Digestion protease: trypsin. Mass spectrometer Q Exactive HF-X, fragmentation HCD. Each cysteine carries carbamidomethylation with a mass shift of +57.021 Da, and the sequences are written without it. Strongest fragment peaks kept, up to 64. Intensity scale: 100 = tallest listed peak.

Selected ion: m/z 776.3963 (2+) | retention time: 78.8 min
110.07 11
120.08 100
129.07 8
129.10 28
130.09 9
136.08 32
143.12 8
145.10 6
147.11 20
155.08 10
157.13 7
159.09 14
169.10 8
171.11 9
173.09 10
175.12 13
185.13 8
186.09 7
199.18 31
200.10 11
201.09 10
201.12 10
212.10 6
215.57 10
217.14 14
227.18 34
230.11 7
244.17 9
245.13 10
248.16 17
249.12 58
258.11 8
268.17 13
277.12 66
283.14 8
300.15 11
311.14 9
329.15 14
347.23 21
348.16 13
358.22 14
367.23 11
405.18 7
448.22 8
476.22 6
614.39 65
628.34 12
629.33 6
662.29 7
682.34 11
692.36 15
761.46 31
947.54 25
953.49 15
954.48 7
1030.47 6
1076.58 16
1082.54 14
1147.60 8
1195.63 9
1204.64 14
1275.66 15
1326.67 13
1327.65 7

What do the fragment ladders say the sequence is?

Precursor m/z 776.3963, charge 2+, neutral mass 1550.778 Da.

y series, C-terminal end first, starting from the mass of water plus a proton (19.018):
y1 147.11: +128.09 = K
y2 248.16: +101.05 = T
y3 347.23: +99.07 = V
y 614.39: +267.16 = a stretch of undetermined residues
y 761.46: +147.07 = F
y 947.54: +186.08 = W
y 1076.58: +129.04 = E
y 1204.64: +128.06 = perhaps Q, or A + G (order unknown)
y 1275.66: +71.02 = A
End of the y ladder to MH+: 276.13 = perhaps E + F (order unknown)

Reading the b ions from the N-terminus, with a proton (1.007) as the start:
b2 277.12: +276.11 = perhaps E + F (order unknown)
b3 348.16: +71.04 = A
b4 405.18: +57.02 = G
b5 476.22: +71.04 = A

Sequence with mass gaps: [276.11 Da]AGAEWF[267.16 Da]VTK.

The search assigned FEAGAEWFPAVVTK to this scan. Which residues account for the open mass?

FE accounts for the 276.11 gap (calc. 276.111).
PAV accounts for the 267.16 gap (calc. 267.158).
Calculated mass 1550.777 Da; observed 1550.778 Da.

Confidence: firm
Matched peaks: 147.11 [y1 +K]; 248.16 [y2 +T]; 347.23 [y3 +V]; 614.39 [y6 +PAV]; 761.46 [y7 +F]; 947.54 [y8 +W]; 1076.58 [y9 +E]; 1204.64 [y11 +GA]; 1275.66 [y12 +A]; 277.12 [b2 +FE]; 348.16 [b3 +A]; 405.18 [b4 +G]; 476.22 [b5 +A]; 129.10 [y1-H2O]; 130.09 [y1-NH3]; 629.33 [y12-H2O^2+]; 249.12 [a2]; 448.22 [a5]; 129.07 [internal AG]; 143.12 [internal AV-CO]; 169.10 [internal PA]; 171.11 [internal AV]; 173.09 [internal EA-CO]; 200.10 [internal AGA]; 201.09 [internal EA]; 201.12 [internal VT]; 245.13 [internal FP]; 258.11 [internal EAG]; 268.17 [internal PAV]; 329.15 [internal EAGA]; 367.23 [internal PAVV]; 120.08 [imm(F)]; 159.09 [imm(W)]